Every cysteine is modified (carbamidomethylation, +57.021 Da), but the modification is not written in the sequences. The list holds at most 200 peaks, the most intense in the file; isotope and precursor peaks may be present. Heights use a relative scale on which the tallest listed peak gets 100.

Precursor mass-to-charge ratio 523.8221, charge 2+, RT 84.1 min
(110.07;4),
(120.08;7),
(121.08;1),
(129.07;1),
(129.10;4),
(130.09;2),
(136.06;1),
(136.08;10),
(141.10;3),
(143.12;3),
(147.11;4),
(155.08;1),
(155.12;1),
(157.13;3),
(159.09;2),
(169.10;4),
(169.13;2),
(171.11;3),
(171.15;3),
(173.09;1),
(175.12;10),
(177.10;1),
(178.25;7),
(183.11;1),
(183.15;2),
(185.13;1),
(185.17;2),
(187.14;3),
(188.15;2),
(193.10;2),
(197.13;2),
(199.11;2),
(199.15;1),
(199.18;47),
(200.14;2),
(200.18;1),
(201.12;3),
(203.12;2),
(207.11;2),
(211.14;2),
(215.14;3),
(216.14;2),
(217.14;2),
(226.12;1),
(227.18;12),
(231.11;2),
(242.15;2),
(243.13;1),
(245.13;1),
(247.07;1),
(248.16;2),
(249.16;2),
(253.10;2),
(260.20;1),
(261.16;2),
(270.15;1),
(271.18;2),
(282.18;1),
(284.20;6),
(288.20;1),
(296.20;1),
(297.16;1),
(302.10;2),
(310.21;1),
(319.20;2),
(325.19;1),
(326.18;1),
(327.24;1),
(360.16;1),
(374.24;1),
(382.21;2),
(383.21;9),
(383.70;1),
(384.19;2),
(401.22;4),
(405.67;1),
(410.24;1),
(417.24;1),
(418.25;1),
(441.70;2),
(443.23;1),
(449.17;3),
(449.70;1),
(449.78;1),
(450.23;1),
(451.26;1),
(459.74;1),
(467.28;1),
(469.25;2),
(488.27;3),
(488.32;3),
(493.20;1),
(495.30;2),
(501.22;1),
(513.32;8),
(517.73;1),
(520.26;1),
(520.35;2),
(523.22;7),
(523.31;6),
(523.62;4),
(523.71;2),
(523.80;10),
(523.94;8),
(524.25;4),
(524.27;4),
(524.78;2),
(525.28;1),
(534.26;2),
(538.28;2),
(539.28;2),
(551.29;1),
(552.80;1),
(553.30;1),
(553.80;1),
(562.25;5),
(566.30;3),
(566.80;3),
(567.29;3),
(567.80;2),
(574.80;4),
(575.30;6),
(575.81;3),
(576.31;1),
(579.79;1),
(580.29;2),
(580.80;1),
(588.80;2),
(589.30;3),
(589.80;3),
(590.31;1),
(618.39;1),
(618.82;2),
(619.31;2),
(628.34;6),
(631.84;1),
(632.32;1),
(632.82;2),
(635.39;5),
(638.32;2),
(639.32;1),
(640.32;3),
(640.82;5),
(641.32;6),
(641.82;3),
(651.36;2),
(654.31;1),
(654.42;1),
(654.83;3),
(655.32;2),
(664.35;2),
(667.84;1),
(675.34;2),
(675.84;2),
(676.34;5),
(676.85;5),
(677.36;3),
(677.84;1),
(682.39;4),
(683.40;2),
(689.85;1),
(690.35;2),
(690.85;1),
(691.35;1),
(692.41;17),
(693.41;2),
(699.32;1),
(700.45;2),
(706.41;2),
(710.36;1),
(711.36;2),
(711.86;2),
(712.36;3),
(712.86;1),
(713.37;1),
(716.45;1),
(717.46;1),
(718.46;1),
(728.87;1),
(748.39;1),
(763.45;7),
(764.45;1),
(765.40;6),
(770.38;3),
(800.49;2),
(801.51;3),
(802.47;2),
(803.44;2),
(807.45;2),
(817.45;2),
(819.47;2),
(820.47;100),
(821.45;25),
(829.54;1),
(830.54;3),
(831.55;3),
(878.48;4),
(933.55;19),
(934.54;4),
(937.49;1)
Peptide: ILGAGFSLLR [0.99]
Modified residues: none
Calculated mass: 1045.6284 Da
Backbone bonds with an ion: 8 of 9
Observed mass: 1045.630 Da
Residues the ladder does not order: S7-L8
What each peak is: y_1 +R 175.12; y_2 +L 288.20; y_4 +SL 488.32; y_5 +F 635.39; y_6 +G 692.41; y_7 +A 763.45; y_8 +G 820.47; y_9 +L 933.55; y_9²⁺ 467.28; b_2 +IL 227.18; b_3 +G 284.20; y_2-NH3 271.18; y_8-NH3 803.44; a_2 199.18; internal GA 129.07; internal LG-CO 143.12; internal LG 171.11; internal SL-H2O 183.11; internal SL 201.12; internal LGA 242.15; imm(F) 120.08; imm(F) M+1 121.08; a_2 M+1 200.18; y_6 M+1 693.41; y_7 M+1 764.45

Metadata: This one is from Moorella thermoacetica ATCC 39073. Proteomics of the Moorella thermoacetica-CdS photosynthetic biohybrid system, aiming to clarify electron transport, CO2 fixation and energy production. The sample: strain: ATCC 39073. The digesting enzyme was trypsin. MS instrument: Orbitrap Fusion Lumos | fragmentation: HCD.